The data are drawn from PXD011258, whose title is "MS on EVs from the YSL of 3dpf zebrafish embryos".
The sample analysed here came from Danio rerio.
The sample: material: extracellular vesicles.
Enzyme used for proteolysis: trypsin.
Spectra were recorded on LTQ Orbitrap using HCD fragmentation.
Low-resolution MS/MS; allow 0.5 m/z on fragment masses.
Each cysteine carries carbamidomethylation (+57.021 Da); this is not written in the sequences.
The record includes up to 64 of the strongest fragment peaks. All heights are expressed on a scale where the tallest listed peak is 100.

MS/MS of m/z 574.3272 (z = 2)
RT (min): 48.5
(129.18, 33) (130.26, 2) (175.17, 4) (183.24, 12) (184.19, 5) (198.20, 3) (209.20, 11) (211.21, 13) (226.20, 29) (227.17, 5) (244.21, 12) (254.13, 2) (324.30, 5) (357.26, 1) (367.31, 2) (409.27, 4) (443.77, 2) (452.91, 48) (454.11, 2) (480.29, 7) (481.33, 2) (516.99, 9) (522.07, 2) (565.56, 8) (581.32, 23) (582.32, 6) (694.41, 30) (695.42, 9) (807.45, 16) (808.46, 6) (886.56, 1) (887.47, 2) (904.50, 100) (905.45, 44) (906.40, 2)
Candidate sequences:
- DKPLLTAYAR (confidence 99%)
PTMs: none
Theoretical neutral mass: 1146.6397 Da
Precursor error: +0.1 ppm
Share of listed intensity explained: 79%
Bonds covered: 8 of 9
Protein match: Vitellogenin 3, phosvitinless isoform X1 (vtg3, A0AC58GPD5)
Position in protein: 734-743
Neutral mass: 1146.640 Da
Stretches of unproven order: Y8-A9
Peak annotations:
mz,ion
904.50,y8
452.91,y8++
905.45,y8 M+1
694.41,y6
226.20,b2-H2O
581.32,y5
807.45,y7
244.21,b2
516.99,y9++
695.42,y6 M+1
565.56,prec-H2O++
480.29,y4
808.46,y7 M+1
582.32,y5 M+1
324.30,b3-NH3
409.27,y3
175.17,y1
443.77,y8-H2O++
481.33,y4 M+1
887.47,y8-NH3
886.56,y8-H2O